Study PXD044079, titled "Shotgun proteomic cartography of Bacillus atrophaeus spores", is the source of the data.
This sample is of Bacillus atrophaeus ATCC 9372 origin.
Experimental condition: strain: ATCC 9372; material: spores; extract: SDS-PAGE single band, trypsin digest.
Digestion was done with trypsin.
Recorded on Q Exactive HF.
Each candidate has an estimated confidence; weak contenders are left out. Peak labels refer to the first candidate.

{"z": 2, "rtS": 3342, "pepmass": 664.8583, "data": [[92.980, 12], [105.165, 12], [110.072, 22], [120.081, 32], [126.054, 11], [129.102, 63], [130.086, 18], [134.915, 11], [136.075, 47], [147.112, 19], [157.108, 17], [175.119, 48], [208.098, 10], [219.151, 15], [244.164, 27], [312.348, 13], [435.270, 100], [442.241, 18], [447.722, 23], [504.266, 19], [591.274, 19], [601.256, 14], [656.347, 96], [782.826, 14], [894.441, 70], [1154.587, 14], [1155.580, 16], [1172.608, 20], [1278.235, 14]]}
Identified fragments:
Imm-H 110.072
Imm-F 120.081
y1-H2O 157.108
y1 175.119
y3 435.270
b4 442.241
b8^2+ 447.722
b9^2+ 504.266
precursor-NH3^2+ 656.347
b8 894.441
b10 1154.587
y10-NH3 1155.580
y10 1172.608
Suggested sequence: RVGESIHDIFR
How sure: 99%
Monoisotopic mass: 1327.6997 Da; Error: +1.8 ppm; Intensity explained: 61%; Bond coverage: 5 of 10; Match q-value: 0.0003; Protein: Ribonuclease J (rnj, A0ABM5LVU7); Taxon: Bacillus atrophaeus; Observed mass: 1327.702 Da; Residues the ladder does not order: V2-E4, S5-D8